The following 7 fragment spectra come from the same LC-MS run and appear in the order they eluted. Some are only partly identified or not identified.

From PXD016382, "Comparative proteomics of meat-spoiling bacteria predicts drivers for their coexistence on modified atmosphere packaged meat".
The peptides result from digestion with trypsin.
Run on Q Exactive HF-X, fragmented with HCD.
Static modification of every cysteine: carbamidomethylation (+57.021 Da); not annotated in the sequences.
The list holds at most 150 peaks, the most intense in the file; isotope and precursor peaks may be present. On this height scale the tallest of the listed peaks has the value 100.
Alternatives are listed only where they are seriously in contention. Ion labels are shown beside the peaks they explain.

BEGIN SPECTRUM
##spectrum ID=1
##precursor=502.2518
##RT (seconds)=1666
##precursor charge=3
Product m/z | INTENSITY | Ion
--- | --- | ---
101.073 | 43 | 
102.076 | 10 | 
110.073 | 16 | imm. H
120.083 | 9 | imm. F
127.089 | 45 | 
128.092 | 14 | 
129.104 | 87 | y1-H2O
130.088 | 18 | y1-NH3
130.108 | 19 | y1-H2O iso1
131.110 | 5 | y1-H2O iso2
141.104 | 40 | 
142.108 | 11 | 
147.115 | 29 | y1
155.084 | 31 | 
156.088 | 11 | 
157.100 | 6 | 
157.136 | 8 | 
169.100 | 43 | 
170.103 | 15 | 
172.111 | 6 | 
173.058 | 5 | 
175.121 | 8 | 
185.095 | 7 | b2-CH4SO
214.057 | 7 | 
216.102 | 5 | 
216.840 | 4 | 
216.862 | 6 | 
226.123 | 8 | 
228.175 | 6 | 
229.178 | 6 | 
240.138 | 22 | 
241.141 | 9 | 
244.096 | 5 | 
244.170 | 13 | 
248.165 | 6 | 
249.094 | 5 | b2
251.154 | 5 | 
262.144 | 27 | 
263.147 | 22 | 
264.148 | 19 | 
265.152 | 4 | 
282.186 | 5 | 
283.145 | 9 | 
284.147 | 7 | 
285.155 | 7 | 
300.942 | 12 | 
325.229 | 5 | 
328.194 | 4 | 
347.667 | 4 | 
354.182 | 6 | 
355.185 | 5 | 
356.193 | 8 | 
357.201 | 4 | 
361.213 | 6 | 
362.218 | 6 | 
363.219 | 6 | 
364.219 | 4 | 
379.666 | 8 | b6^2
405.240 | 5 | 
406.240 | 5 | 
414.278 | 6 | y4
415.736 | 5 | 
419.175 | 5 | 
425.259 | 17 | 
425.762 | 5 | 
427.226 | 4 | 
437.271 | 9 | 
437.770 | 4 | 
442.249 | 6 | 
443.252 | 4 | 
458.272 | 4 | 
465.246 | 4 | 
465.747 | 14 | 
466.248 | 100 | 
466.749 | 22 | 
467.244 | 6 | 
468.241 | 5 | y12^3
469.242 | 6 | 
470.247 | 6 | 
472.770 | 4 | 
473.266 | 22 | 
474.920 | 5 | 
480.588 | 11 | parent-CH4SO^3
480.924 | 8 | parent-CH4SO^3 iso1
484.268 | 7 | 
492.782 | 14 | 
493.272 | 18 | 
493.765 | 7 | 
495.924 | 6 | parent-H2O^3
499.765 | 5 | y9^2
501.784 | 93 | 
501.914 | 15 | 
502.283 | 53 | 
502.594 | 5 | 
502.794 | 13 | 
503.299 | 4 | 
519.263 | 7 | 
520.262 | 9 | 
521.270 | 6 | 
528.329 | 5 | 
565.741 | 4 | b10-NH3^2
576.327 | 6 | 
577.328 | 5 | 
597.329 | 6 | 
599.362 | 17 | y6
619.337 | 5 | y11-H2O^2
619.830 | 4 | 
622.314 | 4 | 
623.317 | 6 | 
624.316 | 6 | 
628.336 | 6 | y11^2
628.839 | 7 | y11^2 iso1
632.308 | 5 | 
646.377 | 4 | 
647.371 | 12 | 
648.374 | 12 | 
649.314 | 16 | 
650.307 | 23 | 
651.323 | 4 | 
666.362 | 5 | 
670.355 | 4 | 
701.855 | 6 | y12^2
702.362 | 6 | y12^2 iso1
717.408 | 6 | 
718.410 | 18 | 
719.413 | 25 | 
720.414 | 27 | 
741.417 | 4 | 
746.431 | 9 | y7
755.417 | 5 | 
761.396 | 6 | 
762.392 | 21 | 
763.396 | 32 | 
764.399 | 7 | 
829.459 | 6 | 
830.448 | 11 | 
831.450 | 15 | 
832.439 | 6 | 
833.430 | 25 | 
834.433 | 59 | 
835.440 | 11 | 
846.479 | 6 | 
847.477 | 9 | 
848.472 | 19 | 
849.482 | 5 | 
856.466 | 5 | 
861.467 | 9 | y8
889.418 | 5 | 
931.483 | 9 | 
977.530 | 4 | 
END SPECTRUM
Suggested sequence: TM[+15.9949]EKHDFANGPIK via the M+1 peak [leaning, 80%]; alternatively something unlisted [doubtful, 20%]

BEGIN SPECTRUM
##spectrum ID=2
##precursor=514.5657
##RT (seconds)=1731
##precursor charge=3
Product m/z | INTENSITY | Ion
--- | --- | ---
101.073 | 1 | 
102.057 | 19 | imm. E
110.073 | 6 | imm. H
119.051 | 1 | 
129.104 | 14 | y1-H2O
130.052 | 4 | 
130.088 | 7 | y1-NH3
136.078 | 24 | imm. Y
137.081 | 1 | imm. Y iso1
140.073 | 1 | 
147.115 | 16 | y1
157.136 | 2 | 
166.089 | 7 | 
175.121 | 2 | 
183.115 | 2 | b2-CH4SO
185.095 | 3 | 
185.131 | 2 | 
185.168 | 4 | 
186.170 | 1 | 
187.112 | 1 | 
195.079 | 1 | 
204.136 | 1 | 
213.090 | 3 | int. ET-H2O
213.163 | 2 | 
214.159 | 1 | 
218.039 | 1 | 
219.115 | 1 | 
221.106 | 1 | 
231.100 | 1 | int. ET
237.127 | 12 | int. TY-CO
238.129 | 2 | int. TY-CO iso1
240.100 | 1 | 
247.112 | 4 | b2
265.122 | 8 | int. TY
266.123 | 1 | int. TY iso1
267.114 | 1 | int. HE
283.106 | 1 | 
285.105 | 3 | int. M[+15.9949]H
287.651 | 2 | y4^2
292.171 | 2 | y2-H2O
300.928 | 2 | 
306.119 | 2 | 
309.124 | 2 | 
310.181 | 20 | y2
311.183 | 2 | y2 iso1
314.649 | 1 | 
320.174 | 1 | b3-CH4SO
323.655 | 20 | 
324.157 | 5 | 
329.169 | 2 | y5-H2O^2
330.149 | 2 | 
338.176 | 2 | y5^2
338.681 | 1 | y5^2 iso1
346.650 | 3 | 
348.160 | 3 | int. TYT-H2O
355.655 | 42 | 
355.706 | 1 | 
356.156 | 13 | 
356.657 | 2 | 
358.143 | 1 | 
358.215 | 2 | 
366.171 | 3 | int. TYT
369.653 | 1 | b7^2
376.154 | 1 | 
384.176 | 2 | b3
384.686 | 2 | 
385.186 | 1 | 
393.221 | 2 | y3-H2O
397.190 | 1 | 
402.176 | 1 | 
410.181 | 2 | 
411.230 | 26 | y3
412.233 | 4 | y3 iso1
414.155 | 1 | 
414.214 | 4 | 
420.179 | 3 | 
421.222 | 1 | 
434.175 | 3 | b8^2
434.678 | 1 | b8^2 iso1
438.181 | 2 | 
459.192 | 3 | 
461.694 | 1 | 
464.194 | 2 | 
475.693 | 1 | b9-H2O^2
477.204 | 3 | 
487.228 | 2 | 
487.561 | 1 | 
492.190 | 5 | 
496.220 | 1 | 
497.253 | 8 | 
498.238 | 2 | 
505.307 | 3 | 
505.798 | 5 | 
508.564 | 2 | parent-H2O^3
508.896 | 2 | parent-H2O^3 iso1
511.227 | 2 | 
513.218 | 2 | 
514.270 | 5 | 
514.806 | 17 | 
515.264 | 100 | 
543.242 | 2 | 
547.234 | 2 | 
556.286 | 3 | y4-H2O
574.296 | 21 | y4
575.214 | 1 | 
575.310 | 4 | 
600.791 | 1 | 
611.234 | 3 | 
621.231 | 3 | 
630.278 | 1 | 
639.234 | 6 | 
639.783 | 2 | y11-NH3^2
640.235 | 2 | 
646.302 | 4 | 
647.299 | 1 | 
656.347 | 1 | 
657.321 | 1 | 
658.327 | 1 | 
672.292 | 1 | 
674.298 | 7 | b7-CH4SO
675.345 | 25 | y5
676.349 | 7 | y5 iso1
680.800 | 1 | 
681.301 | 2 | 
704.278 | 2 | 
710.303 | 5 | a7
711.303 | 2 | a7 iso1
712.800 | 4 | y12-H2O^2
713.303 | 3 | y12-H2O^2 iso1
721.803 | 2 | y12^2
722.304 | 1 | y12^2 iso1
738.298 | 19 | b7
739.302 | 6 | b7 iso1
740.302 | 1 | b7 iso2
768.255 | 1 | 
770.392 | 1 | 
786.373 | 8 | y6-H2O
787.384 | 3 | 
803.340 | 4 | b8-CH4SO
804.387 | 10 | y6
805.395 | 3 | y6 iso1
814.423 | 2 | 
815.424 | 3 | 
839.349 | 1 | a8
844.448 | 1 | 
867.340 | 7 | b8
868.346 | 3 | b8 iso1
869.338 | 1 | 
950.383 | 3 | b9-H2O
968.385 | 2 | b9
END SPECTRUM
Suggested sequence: VM[+15.9949]HEN[-17.0265]GAETYTYK [leaning, 70%]; alternatively something unlisted [doubtful, 30%]

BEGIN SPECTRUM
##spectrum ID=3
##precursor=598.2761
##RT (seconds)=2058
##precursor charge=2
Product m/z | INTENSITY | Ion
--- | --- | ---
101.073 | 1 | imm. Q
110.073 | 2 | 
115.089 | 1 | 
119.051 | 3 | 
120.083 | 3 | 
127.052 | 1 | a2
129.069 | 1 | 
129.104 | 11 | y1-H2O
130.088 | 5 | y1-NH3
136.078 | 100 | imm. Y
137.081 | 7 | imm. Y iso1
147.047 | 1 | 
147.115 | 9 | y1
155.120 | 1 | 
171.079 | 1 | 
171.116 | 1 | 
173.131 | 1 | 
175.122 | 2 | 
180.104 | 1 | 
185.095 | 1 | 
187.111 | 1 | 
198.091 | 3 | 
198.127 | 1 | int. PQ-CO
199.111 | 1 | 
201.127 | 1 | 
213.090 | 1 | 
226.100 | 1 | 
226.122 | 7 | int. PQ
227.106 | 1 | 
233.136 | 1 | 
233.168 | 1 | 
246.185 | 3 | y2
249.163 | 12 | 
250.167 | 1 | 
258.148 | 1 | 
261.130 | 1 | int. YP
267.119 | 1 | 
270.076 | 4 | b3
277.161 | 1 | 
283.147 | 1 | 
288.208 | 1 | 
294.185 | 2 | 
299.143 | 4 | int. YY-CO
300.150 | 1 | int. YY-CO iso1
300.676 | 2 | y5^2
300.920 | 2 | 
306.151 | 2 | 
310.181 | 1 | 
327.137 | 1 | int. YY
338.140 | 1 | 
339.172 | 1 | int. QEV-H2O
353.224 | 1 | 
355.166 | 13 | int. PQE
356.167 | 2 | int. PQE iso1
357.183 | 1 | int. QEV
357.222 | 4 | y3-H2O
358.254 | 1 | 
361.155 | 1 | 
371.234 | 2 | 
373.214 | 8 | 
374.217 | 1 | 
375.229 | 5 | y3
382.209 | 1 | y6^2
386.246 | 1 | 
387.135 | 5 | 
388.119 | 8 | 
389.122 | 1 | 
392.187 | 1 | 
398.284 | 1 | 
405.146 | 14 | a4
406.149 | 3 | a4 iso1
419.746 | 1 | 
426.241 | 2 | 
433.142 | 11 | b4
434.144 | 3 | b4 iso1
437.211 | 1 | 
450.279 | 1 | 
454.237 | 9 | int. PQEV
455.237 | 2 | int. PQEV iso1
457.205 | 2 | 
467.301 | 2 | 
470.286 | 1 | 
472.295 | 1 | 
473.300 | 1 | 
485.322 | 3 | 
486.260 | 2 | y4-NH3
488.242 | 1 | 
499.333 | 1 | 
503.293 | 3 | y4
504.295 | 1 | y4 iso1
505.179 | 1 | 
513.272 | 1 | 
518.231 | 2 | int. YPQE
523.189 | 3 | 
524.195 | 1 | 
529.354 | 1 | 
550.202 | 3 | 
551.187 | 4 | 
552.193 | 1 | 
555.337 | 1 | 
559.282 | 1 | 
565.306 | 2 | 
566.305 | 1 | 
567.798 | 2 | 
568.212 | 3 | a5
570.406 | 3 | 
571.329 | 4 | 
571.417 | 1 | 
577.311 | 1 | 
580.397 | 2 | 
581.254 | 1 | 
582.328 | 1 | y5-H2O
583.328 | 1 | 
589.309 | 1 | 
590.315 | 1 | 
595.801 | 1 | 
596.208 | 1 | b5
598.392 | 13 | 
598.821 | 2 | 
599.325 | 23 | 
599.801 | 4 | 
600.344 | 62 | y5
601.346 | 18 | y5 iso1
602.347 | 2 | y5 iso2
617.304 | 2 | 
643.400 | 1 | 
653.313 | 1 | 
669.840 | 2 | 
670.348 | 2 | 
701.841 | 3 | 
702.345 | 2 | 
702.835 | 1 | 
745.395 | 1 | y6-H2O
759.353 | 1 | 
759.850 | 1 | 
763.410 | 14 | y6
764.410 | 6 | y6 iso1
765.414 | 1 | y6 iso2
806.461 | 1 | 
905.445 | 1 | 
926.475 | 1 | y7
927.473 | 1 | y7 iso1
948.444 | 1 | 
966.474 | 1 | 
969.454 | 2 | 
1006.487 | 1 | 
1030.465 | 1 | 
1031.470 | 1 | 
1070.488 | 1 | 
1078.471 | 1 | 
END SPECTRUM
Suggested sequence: D[-18.0106]GDYYPQEVK [tentative, 45%]; alternatively DGD[-18.0106]YYPQEVK [tentative, 45%]
The doubt is over which residue is modified.

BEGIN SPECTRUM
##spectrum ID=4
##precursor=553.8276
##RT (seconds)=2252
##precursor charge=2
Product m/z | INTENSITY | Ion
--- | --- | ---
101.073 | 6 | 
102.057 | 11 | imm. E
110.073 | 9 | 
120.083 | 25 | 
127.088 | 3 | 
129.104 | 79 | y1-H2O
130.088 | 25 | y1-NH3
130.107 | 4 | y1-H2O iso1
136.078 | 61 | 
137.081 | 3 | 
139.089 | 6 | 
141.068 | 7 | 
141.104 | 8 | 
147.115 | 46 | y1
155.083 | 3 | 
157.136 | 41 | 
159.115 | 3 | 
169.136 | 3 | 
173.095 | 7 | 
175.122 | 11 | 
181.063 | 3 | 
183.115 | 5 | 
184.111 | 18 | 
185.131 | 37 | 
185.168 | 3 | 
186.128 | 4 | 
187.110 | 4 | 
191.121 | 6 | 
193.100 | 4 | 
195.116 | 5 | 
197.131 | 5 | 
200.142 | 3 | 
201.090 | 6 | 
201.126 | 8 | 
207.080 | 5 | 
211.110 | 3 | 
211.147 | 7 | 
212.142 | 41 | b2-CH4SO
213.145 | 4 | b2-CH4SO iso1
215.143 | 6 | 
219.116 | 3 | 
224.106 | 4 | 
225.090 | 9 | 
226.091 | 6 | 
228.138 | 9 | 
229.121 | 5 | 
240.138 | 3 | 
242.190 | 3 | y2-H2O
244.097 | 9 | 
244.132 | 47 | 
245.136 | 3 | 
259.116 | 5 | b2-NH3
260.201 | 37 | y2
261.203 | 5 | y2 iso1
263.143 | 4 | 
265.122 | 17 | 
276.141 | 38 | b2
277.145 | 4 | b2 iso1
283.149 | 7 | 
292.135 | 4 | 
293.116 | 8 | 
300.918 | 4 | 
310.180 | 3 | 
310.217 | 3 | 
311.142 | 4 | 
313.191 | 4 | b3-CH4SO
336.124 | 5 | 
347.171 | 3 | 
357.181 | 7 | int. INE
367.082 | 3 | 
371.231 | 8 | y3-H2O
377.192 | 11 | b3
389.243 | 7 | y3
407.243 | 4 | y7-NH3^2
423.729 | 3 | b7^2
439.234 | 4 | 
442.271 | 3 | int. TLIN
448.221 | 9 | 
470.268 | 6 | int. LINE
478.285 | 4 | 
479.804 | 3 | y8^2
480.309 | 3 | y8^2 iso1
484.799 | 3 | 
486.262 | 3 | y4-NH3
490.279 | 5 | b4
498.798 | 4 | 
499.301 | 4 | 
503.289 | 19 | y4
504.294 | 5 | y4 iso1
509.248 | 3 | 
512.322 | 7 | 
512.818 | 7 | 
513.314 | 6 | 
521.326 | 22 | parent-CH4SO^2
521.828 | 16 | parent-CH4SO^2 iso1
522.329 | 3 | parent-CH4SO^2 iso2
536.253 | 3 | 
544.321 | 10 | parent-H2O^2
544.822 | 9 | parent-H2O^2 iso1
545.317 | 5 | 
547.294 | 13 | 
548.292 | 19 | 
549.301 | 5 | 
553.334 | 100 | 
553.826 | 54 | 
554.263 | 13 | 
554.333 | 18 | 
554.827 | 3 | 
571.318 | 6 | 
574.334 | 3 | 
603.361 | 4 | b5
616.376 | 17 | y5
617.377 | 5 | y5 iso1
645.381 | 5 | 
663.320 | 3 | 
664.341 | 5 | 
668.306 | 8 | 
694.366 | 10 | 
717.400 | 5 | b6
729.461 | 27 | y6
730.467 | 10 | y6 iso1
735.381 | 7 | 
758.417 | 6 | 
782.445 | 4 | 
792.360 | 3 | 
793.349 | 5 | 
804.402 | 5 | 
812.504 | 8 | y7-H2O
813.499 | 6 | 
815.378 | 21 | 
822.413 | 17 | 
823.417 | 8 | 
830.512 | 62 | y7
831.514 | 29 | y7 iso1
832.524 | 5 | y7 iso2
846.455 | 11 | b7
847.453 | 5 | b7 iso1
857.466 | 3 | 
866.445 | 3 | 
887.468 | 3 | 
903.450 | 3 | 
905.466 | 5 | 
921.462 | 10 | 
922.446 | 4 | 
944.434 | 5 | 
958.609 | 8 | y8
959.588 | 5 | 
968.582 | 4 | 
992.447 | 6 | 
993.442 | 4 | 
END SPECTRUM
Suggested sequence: M[+15.9949]KTLINELK via the M+1 peak [confident, 99%]

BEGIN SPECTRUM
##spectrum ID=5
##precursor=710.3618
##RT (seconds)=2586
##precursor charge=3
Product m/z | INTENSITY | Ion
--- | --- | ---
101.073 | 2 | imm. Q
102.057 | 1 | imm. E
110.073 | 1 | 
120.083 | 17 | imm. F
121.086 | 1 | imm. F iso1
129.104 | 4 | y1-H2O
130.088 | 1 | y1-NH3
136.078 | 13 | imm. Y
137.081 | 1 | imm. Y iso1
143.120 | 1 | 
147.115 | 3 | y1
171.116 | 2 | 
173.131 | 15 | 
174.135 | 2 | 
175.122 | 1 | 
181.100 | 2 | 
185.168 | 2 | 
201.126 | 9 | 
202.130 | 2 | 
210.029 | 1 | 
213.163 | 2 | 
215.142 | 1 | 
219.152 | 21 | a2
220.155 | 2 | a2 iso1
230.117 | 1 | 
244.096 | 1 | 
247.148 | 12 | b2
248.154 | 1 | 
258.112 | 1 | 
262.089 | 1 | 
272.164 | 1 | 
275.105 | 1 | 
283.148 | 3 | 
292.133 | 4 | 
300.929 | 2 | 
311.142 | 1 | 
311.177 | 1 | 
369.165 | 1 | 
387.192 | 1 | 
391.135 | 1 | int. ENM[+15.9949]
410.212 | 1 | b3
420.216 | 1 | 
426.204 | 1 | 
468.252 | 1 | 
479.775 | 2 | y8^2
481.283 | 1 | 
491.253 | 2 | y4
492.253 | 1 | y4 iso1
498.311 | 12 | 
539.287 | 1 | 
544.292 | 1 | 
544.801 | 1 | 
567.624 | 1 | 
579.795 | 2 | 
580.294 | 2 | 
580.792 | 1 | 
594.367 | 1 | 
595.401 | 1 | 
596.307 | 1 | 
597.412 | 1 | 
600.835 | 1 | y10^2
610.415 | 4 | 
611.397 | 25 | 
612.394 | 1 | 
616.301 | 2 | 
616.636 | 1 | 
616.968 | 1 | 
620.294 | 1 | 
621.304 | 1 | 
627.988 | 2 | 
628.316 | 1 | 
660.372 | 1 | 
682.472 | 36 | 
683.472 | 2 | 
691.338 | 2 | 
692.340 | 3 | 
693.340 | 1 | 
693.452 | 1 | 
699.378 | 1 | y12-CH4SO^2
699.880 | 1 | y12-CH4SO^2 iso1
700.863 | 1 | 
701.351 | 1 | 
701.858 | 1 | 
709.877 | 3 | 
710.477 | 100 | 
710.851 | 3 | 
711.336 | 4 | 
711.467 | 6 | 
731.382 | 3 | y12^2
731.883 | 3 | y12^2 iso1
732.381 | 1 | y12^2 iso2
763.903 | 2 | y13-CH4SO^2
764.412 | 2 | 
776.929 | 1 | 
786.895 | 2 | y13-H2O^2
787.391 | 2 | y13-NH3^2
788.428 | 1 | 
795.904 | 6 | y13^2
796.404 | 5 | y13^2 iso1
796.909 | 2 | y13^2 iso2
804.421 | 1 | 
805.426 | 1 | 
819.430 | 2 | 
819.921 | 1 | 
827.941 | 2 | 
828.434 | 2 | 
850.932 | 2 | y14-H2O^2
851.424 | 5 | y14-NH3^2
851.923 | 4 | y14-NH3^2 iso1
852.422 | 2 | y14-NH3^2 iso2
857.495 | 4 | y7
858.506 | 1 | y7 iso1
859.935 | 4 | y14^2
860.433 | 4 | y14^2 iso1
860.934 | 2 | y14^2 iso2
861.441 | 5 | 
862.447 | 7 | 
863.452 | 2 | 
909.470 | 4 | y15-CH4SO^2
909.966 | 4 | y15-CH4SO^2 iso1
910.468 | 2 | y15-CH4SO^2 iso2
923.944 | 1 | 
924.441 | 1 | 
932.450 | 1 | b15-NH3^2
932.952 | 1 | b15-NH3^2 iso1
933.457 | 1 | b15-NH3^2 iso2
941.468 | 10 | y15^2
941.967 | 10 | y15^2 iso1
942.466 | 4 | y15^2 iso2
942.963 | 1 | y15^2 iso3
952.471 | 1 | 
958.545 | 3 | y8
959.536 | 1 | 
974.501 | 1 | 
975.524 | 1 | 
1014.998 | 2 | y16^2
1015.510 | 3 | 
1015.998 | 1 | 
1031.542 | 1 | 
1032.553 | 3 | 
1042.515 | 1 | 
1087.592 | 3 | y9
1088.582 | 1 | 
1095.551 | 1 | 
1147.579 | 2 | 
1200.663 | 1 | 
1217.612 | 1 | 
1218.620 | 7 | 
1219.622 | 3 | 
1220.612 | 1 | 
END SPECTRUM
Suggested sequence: VFYQENM[+15.9949]IETPLRENTK via the M+1 peak [confident, 99%]

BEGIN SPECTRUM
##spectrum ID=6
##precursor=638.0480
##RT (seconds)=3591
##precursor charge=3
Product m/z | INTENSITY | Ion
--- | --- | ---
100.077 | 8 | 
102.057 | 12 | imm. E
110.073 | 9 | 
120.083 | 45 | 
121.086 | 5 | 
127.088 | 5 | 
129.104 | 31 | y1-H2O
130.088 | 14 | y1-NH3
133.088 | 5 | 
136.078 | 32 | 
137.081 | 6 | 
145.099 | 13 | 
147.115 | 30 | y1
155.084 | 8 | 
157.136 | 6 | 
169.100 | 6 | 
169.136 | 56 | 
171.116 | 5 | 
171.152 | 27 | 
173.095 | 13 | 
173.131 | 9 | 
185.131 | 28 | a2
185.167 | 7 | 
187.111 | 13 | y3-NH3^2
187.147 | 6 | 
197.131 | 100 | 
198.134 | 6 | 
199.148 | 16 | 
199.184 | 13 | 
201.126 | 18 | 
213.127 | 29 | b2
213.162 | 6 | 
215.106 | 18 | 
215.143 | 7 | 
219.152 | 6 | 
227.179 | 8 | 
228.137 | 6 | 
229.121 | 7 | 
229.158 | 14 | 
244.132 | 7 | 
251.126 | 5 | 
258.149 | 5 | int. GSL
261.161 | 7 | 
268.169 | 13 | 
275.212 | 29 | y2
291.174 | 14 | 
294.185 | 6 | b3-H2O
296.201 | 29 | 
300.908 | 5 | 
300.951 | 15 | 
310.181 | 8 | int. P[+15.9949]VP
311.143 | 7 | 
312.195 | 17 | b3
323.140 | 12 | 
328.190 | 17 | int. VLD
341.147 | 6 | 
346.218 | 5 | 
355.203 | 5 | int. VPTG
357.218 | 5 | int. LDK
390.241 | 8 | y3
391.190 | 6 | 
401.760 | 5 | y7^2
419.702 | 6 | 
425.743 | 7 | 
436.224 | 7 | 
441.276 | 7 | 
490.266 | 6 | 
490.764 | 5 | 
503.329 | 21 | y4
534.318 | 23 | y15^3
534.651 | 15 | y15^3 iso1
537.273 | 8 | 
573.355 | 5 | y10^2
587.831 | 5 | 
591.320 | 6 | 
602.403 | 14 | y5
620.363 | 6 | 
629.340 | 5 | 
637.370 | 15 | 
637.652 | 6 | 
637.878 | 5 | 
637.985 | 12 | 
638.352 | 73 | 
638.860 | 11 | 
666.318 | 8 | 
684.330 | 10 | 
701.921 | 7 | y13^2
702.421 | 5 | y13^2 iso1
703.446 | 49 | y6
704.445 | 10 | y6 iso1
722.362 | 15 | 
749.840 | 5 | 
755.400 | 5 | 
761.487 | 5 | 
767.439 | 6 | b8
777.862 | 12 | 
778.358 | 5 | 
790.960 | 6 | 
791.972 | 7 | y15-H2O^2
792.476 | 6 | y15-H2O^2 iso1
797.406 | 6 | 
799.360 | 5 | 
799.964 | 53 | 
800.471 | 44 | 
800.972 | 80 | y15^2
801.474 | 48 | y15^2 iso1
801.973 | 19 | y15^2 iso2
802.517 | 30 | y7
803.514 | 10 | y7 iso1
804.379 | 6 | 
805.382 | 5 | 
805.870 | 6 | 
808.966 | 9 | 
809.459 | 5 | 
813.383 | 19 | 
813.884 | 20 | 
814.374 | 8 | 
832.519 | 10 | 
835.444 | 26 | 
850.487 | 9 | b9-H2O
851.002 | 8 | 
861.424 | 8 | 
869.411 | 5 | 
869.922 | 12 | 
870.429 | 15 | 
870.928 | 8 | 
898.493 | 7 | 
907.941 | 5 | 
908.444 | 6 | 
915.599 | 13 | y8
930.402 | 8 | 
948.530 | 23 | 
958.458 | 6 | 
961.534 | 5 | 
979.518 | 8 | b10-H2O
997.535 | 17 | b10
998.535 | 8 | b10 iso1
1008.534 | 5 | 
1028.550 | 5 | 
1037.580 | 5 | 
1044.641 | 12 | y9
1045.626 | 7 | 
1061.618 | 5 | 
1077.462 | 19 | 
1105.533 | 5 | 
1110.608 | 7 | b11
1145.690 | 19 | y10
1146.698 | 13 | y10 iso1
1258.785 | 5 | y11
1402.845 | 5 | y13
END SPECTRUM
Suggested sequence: VP[+15.9949]VPTGSLTELVTVLDKK [tentative, 60%]; alternatively VPVP[+15.9949]TGSLTELVTVLDKK [doubtful, 5%]; alternatively something unlisted [doubtful, 35%]
The doubt is over which residue is modified.

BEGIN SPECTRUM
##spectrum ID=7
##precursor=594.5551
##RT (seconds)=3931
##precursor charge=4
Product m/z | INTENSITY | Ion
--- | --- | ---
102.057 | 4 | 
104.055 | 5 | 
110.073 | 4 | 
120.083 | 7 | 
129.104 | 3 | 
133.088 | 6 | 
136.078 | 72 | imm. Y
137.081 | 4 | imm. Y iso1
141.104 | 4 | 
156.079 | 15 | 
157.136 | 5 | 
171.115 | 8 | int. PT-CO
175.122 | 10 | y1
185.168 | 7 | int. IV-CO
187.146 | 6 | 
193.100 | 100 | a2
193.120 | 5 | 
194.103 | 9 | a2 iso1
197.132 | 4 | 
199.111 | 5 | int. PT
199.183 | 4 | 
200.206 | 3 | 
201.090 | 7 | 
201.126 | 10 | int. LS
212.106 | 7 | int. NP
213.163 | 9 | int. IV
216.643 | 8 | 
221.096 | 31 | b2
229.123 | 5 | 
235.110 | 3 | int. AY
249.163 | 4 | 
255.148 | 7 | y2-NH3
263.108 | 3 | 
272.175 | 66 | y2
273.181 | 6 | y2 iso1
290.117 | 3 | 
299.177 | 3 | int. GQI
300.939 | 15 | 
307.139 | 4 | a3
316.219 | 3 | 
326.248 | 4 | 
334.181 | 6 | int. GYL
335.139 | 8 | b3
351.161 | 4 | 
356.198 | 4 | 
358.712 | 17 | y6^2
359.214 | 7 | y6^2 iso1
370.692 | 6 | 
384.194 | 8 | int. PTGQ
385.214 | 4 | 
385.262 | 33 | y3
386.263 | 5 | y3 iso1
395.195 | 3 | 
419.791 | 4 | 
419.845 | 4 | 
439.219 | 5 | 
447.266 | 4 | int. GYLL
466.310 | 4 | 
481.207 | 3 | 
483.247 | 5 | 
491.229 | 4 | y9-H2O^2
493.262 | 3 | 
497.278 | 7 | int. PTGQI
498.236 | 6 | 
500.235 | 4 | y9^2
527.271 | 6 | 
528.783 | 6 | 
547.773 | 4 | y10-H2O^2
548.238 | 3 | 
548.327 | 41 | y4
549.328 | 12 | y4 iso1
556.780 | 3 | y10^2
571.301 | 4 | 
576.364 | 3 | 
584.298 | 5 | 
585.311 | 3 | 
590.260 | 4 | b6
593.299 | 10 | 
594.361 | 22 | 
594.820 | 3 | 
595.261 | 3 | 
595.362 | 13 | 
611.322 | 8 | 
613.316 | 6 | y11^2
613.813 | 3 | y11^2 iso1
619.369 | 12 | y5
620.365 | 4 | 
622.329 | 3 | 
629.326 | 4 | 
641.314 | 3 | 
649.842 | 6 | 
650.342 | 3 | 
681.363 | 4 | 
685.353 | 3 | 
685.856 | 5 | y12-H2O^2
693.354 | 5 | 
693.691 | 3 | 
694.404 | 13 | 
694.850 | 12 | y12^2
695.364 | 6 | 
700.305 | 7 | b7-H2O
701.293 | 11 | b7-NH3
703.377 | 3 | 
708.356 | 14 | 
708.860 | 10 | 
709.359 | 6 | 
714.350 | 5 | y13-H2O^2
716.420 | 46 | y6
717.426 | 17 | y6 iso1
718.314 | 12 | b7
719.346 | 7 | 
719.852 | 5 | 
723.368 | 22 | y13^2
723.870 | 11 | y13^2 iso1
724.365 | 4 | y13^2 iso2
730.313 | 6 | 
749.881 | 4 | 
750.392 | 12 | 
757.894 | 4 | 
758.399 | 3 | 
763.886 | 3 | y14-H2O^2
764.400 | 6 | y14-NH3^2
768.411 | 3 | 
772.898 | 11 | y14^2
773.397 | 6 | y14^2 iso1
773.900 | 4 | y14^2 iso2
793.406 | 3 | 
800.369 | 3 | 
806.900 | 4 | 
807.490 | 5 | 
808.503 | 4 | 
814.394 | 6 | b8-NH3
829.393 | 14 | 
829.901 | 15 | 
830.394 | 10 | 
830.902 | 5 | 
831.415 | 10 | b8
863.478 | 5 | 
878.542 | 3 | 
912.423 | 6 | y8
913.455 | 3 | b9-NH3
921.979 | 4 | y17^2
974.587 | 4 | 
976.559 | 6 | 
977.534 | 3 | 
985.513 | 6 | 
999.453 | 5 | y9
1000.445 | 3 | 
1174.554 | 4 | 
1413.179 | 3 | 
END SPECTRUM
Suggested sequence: GYNPTGQIVGYLLSGDPAYIPR with an aluminium ion in place of three protons (+23.958 Da); the site is not settled [fairly confident, 90%]